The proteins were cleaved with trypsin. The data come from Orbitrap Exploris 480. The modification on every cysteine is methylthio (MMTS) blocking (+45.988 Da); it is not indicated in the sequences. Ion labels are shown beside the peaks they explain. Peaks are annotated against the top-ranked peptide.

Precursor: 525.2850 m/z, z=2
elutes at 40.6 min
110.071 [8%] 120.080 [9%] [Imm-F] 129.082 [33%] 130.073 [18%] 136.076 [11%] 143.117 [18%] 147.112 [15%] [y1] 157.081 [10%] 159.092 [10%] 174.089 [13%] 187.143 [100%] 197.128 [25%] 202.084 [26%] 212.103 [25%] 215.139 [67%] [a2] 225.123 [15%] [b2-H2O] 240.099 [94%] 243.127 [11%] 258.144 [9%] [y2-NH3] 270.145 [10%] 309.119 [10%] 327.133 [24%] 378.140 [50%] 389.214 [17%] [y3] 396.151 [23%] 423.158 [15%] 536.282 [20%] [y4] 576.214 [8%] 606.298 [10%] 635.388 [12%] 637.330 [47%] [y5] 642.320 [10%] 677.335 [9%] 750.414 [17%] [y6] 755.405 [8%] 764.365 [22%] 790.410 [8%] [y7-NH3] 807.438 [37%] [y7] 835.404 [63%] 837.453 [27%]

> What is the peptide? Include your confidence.
ELGLTFNQK
Confidence: confident
Alternatives: -

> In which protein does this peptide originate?
Non-selective voltage-gated ion channel VDAC3 (vdac2, A0AAD8CS14, Acipenser oxyrinchus), residues 66 to 74.

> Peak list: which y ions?
y1, y3, y4, y5, y6 and y7.